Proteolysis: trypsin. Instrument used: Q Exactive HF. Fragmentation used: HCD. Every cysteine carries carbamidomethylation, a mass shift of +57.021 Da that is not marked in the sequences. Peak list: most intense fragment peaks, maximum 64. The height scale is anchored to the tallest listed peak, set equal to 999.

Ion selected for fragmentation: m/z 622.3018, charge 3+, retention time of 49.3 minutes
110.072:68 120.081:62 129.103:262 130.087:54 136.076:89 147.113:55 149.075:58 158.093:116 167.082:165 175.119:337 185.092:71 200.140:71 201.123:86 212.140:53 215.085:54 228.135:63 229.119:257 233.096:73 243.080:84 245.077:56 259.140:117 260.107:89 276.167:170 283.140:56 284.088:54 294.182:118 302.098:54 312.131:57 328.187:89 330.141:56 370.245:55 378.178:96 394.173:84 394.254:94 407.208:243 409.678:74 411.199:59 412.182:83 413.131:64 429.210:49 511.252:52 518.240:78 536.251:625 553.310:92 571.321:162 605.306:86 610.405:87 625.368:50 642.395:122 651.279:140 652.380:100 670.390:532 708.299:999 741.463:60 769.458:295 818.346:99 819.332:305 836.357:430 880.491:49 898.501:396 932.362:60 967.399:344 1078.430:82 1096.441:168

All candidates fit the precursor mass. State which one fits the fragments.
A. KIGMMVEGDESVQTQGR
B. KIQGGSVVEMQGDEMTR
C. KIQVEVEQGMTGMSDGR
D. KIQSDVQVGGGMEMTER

Best fit: B
b and y ions that find a matching peak: 1 for A, 14 for B, 2 for C and 5 for D.

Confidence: 0.99
Peak labels: 708.299 is y6+ | 536.251 is y4+ | 670.390 is b7+ | 836.357 is y7+ | 898.501 is b9+ | 967.399 is y8+ | 175.119 is y1+ | 819.332 is y7-NH3+ | 769.458 is b8+ | 229.119 is int VE | 407.208 is y3+ | 276.167 is y2+ | 1096.441 is y9+ | 571.321 is b6+ | 651.279 is y5+ | 642.395 is a7+ | 259.140 is y2-NH3+ | 158.093 is y1-NH3+ | 652.380 is b7-H2O+ | 818.346 is y7-H2O+ | 553.310 is b6-H2O+ | 260.107 is int MQ | 328.187 is int VVE | 201.123 is int VE-CO | 1078.430 is y9-H2O+ | 518.240 is y4-H2O+ | 409.678 is y7-H2O++ | 233.096 is int MT | 741.463 is a8+ | 330.141 is int QGGS | 245.077 is int DE | 370.245 is b3+ | 284.088 is int GDE-H2O | 215.085 is int MT-H2O | 302.098 is int GDE | 880.491 is b9-H2O+